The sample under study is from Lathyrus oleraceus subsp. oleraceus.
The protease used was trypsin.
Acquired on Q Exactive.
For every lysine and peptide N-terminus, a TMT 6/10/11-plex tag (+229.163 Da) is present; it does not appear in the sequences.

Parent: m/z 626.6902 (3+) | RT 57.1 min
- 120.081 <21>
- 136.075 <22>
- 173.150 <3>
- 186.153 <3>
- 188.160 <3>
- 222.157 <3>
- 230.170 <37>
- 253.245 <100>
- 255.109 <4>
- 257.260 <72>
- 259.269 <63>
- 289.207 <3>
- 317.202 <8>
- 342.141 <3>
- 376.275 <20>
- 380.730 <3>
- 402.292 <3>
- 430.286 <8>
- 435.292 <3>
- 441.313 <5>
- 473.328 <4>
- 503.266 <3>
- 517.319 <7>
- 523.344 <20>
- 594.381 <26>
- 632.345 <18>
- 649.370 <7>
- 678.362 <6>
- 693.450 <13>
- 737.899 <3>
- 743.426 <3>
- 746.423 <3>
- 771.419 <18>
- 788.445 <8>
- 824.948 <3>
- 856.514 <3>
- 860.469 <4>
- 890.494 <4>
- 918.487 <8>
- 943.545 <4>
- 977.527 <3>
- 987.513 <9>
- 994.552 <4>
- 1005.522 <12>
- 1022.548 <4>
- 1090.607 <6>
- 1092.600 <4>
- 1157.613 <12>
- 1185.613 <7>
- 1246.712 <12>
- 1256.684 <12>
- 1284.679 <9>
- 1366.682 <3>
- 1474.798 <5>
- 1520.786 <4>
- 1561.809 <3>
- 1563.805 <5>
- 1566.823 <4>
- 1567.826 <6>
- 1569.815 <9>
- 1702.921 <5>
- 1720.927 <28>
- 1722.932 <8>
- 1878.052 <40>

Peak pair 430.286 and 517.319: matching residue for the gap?
The residue matching the gap of 87.033 is serine (S), residue mass 87.032.

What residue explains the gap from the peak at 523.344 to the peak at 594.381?
For a gap of 71.037, the match is alanine (A), with residue mass 71.037.

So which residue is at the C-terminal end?
Lysine, symbol K.

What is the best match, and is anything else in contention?
SLSDRFSYVAFK [secure, 99%]

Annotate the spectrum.
F immonium	120.08
Y immonium	136.08
tag ion	230.17
a1	289.21
b1	317.20
y1	376.28
a2	402.29
b2	430.29
b7-NH3^2	503.27
b3	517.32
y2	523.34
y3	594.38
b4	632.35
b10^2	678.36
y4	693.45
b5-NH3	771.42
b5	788.45
y5	856.51
b6-NH3	918.49
y6	943.55
a7	994.55
b7-NH3	1005.52
b7	1022.55
y7	1090.61
a8	1157.61
b8	1185.61
y8	1246.71
a9	1256.68
b9	1284.68
precursor	1878.05

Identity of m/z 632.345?
m/z 632.345 is labelled b4, which refers to the first 4 residues (SLSD), charge 1+.

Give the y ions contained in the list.
y1, y2, y3, y4, y5, y6, y7 and y8.

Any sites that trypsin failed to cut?
The sequence shows 1: after R5.

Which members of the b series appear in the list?
b1, b2, b3, b4, b5, b7, b8, b9 and b10.